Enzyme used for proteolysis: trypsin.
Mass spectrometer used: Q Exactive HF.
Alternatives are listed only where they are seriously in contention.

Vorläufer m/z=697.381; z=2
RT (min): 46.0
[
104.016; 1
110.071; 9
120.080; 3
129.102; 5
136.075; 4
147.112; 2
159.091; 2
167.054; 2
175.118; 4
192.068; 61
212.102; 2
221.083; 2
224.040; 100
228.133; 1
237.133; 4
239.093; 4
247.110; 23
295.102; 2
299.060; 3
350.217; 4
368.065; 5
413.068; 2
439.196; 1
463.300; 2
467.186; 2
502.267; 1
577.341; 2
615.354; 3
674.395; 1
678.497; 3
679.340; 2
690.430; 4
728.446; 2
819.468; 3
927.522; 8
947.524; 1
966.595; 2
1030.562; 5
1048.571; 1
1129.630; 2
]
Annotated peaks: [(247.110, "y2"), (237.133, "b2"), (350.217, "b3"), (463.300, "b4"), (577.341, "b5"), (690.430, "b6"), (819.468, "b7"), (947.524, "b8"), (1048.571, "b9"), (1030.562, "b9-H2O"), (1129.630, "b10-H2O"), (110.071, "imm(H)")]
Leading candidate: VHIINLEQTVPM
Posterior probability: 99%
Alternative assignments: nothing close
Modified residues: none
Chemical formula: C62H104N16O18S
Intensity explained: 21%
Bonds covered: 9 of 11
Observed mass: 1392.747 Da
Termini: one end was not made by the enzyme
Residues whose order the peaks leave open: V1-H2, P11-M12